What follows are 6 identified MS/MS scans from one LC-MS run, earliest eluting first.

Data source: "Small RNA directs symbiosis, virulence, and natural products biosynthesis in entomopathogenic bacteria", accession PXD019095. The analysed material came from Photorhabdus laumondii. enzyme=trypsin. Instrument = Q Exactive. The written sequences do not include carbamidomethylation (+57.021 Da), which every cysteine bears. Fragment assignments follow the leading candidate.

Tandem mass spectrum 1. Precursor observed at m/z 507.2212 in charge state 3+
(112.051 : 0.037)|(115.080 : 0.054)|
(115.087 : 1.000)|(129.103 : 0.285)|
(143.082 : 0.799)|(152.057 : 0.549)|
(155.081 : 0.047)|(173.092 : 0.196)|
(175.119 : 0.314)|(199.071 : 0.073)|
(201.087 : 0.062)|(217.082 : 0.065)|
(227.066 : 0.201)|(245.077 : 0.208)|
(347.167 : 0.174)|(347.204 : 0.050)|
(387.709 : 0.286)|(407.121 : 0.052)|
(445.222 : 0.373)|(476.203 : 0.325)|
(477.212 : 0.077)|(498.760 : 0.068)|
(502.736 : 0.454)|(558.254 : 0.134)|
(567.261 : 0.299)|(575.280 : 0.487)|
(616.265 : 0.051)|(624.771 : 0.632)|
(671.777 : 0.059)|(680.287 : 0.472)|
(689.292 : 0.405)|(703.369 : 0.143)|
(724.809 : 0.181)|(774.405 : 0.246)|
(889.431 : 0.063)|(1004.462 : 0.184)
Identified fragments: [(115.09, "a2"), (143.08, "b2"), (624.77, "y11^2"), (575.28, "y5"), (680.29, "y12-18^2"), (502.74, "y9^2"), (689.29, "y12^2"), (445.22, "y8^2"), (175.12, "y1"), (567.26, "y10^2"), (387.71, "y7^2"), (774.41, "y7"), (245.08, "int ED"), (227.07, "int ED-18"), (173.09, "int AE-28"), (1004.46, "y9"), (724.81, "y13^2"), (347.17, "y3"), (703.37, "y6"), (558.25, "y5-17"), (217.08, "int ED-28"), (889.43, "y8"), (201.09, "int AE")]
Shortlist:
  AAEDEN[+0.9840]DAKVEGDR (99%)

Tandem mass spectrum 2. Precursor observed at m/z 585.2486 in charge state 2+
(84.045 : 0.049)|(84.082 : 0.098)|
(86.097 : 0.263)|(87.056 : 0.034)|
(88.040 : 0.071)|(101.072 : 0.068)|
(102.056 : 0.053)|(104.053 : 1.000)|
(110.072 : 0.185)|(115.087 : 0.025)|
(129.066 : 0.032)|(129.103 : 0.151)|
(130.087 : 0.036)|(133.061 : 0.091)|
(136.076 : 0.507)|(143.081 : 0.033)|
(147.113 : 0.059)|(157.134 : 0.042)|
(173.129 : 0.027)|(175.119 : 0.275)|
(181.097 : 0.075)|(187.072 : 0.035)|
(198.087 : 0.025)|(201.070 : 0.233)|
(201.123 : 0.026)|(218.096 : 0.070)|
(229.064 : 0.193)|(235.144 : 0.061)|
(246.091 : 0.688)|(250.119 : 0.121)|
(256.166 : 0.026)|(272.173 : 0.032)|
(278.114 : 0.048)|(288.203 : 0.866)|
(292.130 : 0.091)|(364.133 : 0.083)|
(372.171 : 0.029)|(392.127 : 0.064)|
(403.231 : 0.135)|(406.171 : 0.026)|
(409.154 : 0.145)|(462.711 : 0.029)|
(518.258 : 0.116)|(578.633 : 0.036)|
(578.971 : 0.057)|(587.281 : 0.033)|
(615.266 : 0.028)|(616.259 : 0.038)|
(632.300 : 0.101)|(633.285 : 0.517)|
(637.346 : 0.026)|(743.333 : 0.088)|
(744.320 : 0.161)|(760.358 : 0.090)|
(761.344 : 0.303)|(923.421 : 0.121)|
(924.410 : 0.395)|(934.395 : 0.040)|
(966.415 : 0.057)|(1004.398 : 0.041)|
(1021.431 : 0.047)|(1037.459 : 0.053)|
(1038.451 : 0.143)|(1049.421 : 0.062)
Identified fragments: [(104.05, "M immonium"), (288.20, "y2"), (246.09, "b2"), (633.29, "y5"), (136.08, "Y immonium"), (924.41, "y7"), (761.34, "y6"), (175.12, "y1"), (86.10, "L/I immonium"), (229.06, "b2-17"), (744.32, "y6-17"), (409.15, "b3"), (1038.45, "y8"), (403.23, "y3"), (250.12, "int NY-28"), (518.26, "y4"), (292.13, "int YQ"), (743.33, "y6-18"), (88.04, "D immonium"), (218.10, "a2"), (101.07, "Q immonium"), (392.13, "b3-17"), (84.05, "Q-17 immonium"), (278.11, "int NY"), (1021.43, "y8-17"), (616.26, "y5-17"), (87.06, "N immonium"), (372.17, "y6-18^2"), (462.71, "y7^2"), (406.17, "int NYQ")]
Shortlist:
  MNYQN[+0.9840]DDIR (90%)

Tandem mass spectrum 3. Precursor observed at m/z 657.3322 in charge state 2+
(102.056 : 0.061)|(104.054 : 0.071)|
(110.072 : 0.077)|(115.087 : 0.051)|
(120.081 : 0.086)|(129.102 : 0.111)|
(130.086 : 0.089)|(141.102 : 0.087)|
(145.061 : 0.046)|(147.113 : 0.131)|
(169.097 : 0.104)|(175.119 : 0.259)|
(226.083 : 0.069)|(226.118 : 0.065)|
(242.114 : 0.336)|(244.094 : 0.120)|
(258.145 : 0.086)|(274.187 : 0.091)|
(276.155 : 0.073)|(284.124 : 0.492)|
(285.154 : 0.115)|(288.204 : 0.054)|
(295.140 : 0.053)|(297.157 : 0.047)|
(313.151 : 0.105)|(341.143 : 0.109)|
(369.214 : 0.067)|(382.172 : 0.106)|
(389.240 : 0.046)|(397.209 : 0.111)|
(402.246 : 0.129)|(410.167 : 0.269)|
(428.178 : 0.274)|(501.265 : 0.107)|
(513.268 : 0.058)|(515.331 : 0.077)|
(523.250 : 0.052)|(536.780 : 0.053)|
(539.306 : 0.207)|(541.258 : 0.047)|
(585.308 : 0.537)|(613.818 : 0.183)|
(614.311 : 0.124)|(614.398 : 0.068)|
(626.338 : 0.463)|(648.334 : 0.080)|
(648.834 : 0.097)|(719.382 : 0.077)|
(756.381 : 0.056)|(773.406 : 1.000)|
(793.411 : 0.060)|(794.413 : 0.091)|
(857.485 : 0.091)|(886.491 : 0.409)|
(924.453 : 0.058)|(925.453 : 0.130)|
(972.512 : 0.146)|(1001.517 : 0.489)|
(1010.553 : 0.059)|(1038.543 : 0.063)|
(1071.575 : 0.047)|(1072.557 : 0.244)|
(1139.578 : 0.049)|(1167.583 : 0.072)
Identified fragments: [(773.41, "y6"), (585.31, "y10^2"), (284.12, "int PAD"), (1001.52, "y8"), (626.34, "y5"), (886.49, "y7"), (242.11, "b3"), (428.18, "b5"), (410.17, "b5-18"), (175.12, "y1"), (1072.56, "y9"), (539.31, "y4"), (613.82, "y11^2"), (402.25, "y3"), (614.31, "y11^2 iso1"), (285.15, "a4"), (397.21, "int PADI"), (341.14, "int GPAD"), (501.27, "y8^2"), (313.15, "b4"), (169.10, "int PA"), (648.83, "precursor-18^2 iso1"), (274.19, "y2"), (141.10, "int PA-28"), (120.08, "F immonium"), (648.33, "precursor-18^2"), (110.07, "H immonium"), (226.12, "int GPA"), (513.27, "a6"), (756.38, "y6-17"), (536.78, "y9^2"), (295.14, "b4-18"), (523.25, "b6-18"), (541.26, "b6"), (145.06, "b2")]
Shortlist:
  SGPADIFSHQVR (99%)

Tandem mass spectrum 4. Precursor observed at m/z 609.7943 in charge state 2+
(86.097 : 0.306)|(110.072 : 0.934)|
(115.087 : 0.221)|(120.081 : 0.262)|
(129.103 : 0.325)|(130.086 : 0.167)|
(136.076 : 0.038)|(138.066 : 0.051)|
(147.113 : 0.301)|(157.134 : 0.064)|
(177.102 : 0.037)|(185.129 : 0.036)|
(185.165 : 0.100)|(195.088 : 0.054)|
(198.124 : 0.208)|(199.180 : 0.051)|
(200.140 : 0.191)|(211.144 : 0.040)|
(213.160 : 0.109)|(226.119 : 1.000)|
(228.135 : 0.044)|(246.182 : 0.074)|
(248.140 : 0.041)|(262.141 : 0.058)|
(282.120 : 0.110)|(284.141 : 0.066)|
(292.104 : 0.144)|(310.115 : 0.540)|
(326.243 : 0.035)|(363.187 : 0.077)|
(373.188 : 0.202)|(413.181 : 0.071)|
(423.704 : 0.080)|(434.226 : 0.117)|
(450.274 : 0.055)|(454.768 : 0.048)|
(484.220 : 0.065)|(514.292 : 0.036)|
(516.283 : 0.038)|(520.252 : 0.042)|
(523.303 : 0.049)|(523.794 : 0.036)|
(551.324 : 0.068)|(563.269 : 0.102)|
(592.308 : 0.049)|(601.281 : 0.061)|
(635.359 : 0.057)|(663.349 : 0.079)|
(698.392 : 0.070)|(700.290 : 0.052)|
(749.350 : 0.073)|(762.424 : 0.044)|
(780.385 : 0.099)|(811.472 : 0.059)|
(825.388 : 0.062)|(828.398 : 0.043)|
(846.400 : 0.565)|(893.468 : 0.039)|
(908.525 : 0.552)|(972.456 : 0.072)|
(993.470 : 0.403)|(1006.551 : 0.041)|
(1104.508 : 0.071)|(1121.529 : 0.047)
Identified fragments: [(226.12, "b2"), (846.40, "y7"), (993.47, "y8"), (129.10, "y1-18"), (147.11, "y1"), (120.08, "F immonium"), (198.12, "a2"), (373.19, "b3"), (130.09, "y1-17"), (434.23, "y4"), (563.27, "y5"), (423.70, "y7^2"), (363.19, "y3"), (749.35, "y6"), (1104.51, "y9-17"), (413.18, "int PWE"), (284.14, "int PW"), (484.22, "int PWEA"), (601.28, "precursor-17^2"), (262.14, "y2"), (700.29, "int PWEATD"), (1121.53, "y9")]
Shortlist:
  PQFPWEATDK (99%)

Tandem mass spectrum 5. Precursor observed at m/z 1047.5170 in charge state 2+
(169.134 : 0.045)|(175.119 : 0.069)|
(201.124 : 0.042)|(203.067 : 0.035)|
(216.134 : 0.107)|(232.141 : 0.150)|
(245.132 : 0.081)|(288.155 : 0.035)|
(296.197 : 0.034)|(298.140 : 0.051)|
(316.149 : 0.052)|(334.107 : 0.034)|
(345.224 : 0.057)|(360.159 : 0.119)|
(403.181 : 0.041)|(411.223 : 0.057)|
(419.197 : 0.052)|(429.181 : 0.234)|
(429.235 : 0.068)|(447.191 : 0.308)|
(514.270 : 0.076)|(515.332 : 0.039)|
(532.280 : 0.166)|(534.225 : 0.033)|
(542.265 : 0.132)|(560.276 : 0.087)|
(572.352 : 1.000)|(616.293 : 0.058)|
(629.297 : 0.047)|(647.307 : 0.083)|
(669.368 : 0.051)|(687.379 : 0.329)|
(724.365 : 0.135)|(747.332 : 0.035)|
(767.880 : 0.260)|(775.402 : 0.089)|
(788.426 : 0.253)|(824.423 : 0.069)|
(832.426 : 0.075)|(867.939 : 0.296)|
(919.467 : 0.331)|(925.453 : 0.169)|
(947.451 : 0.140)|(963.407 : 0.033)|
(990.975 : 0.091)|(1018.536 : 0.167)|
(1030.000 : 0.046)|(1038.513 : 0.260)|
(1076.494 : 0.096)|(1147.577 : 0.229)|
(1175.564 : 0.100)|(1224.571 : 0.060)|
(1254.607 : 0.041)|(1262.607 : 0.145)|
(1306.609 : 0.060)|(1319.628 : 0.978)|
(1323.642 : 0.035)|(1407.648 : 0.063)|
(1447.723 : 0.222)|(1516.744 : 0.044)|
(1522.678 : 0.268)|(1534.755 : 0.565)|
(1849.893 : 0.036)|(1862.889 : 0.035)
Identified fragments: [(572.35, "y6"), (1319.63, "y13"), (1534.76, "y15"), (919.47, "y9"), (687.38, "y7"), (447.19, "b4"), (867.94, "y17^2"), (1522.68, "b14"), (1038.51, "precursor-18^2"), (767.88, "y15^2"), (788.43, "y8"), (429.18, "b4-18"), (1147.58, "y11"), (1447.72, "y14"), (925.45, "y18^2"), (1018.54, "y10"), (532.28, "a5"), (232.14, "y2"), (1262.61, "y12"), (947.45, "b9"), (724.37, "y14^2"), (542.27, "b5-18"), (360.16, "b3"), (216.13, "int SK"), (1175.56, "b11"), (1076.49, "b10"), (990.98, "y19^2"), (775.40, "b7"), (560.28, "b5"), (647.31, "b6"), (245.13, "b2"), (832.43, "b8"), (824.42, "y16^2"), (175.12, "y1"), (1407.65, "b13"), (1306.61, "b12"), (345.22, "y3"), (316.15, "int DSI"), (419.20, "a4"), (298.14, "int DSI-18"), (629.30, "b6-18"), (1516.74, "y15-18"), (201.12, "int SI"), (403.18, "int DSIS"), (515.33, "y5"), (1849.89, "y18"), (203.07, "int DS"), (1862.89, "b18"), (288.16, "int SIS"), (334.11, "int MDS")]
Shortlist:
  LMDSISKGDEVMTN[+0.9840]GGLIGR (99%)

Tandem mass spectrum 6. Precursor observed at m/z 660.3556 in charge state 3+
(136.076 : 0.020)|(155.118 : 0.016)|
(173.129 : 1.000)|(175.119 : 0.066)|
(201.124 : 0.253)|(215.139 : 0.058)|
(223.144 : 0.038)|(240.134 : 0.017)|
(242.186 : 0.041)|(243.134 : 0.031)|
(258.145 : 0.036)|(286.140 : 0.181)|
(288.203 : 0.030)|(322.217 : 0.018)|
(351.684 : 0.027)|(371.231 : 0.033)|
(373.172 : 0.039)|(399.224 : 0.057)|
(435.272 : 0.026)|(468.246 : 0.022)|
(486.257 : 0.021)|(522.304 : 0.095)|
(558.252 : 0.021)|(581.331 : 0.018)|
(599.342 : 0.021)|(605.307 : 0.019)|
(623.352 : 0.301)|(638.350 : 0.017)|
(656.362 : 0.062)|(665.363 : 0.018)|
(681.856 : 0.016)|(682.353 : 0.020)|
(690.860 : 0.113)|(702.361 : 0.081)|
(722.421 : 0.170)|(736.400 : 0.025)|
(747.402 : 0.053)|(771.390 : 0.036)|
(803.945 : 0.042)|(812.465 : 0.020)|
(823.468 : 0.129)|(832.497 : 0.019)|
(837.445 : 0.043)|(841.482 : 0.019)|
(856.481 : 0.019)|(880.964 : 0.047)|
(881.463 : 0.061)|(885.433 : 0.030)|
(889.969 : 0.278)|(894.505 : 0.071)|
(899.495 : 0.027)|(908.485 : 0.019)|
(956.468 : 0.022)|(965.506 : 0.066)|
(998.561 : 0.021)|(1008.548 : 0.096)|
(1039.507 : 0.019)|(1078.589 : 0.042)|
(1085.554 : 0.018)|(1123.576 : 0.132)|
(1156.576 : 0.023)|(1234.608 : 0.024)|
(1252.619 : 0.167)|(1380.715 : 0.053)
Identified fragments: [(173.13, "a2"), (623.35, "y5"), (889.97, "y16^2"), (201.12, "b2"), (286.14, "int GDL"), (722.42, "y6"), (1252.62, "y11"), (1123.58, "y10"), (823.47, "y7"), (690.86, "y12^2"), (1008.55, "y9"), (522.30, "y4"), (894.51, "y8"), (175.12, "y1"), (881.46, "y16-17^2"), (399.22, "int GDLL"), (747.40, "y13^2"), (1380.72, "y12"), (880.96, "y16-18^2"), (803.95, "y14^2"), (242.19, "int LK"), (373.17, "b4"), (258.15, "b3"), (371.23, "int LKE"), (288.20, "y2"), (435.27, "y3"), (1234.61, "y11-18"), (1156.58, "b11"), (468.25, "b5-18"), (486.26, "b5"), (599.34, "b6"), (682.35, "y12-17^2"), (856.48, "b8"), (581.33, "b6-18"), (1085.55, "b10"), (240.13, "b3-18"), (681.86, "y12-18^2")]
Shortlist:
  TVGDLLKEN[+0.9840]NATVTSFIR (90%)
  TVGDLLKENN[+0.9840]ATVTSFIR (5%)